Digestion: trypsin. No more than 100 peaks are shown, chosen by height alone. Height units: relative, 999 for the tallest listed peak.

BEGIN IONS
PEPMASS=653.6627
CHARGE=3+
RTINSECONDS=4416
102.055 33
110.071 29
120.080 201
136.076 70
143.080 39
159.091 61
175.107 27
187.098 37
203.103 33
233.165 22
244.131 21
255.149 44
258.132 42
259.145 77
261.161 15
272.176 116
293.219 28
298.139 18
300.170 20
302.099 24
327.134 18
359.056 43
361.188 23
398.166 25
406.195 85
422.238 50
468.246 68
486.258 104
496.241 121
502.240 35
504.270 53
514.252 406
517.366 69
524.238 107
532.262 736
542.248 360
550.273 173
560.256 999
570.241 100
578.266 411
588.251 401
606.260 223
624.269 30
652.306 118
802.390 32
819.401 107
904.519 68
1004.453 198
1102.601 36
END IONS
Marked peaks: {"422.238": "y_3", "819.401": "y_6", "1102.601": "y_9", "203.103": "b_2", "802.390": "y_6-NH3", "175.107": "a_2", "102.055": "Imm-E", "120.080": "Imm-F", "136.076": "Imm-Y"}
Peptide: TTPEEADIGLIAYYFQK (confidence 0.90)
Modifications: none | Formula: C91H135N19O29 | Calculated monoisotopic mass: 1957.9673 Da | Intensity explained: 10% | Backbone bonds with an ion: 4 of 16 | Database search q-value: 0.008 | Precursor neutral mass: 1957.966 Da